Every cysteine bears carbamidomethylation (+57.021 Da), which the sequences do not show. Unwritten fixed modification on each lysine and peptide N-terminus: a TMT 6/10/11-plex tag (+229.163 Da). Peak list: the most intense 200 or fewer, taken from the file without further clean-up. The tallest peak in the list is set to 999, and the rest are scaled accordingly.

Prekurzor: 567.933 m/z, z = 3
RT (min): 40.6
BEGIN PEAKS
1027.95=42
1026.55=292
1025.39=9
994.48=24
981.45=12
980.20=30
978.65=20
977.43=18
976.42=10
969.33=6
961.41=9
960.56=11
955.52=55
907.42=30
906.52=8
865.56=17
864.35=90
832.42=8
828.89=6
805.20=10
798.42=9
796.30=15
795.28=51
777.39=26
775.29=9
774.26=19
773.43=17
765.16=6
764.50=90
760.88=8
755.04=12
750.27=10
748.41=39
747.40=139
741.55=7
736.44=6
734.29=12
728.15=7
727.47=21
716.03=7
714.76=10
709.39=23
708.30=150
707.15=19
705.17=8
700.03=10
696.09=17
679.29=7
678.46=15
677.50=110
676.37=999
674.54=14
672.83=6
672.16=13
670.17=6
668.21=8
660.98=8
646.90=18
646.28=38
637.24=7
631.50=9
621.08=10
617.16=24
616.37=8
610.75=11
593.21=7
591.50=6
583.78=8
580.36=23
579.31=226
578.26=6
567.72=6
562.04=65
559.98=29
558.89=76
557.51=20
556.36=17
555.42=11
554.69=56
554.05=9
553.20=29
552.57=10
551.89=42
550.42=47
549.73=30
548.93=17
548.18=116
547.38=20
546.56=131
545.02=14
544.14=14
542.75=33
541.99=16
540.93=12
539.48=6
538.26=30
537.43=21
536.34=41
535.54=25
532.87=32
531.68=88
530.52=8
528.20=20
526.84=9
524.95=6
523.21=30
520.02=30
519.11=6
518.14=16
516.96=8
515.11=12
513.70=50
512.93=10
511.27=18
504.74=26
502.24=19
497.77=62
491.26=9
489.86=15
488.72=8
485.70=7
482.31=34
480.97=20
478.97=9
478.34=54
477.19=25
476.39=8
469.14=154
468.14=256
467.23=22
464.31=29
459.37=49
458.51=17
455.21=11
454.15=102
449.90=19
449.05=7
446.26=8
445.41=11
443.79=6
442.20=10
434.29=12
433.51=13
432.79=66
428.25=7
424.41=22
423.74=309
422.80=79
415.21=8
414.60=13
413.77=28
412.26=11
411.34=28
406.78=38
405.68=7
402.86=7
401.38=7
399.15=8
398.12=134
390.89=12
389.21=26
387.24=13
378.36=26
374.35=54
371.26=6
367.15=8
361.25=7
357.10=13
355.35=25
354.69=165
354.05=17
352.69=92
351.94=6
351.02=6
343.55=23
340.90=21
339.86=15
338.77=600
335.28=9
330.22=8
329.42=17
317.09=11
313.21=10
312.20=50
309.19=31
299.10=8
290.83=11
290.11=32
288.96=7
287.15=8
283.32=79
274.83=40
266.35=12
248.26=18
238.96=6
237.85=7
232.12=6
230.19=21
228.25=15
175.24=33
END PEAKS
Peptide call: SCACSCAPPAVHR
Confidence: 99%
Alternative assignments: n/a
Formula: C65[13C]4H113N22[15N]O21S3 | Cleavages seen: 11 of 12 | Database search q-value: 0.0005 | Protein match: Arsenite methyltransferase (PAPYR_6940, A0ABQ8UHB6) | Organism: Paratrimastix pyriformis | Precursor neutral mass: 1700.777 Da | Order not fixed by the main ion series: S1-C2
Annotation: 312.20 -> y2, 338.77 -> y6++, 354.69 -> b4++, 398.12 -> b5++, 454.15 -> y8++, 477.19 -> b2, 482.31 -> y4, 497.77 -> y9++, 513.70 -> b7++, 548.18 -> b3, 579.31 -> y5, 580.36 -> y5 13C, 646.28 -> b10++, 676.37 -> y6, 677.50 -> y6 13C, 708.30 -> b4, 709.39 -> b4 13C, 747.40 -> y7, 748.41 -> y7 13C, 764.50 -> b12++, 795.28 -> b5, 796.30 -> b5 13C, 907.42 -> y8, 994.48 -> y9

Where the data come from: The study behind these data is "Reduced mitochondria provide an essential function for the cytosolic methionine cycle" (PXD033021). Organism: Paratrimastix pyriformis. The sample was digested using trypsin. Fragmentation: CID; instrument: Orbitrap Fusion. Fragment tolerance: 0.5 m/z.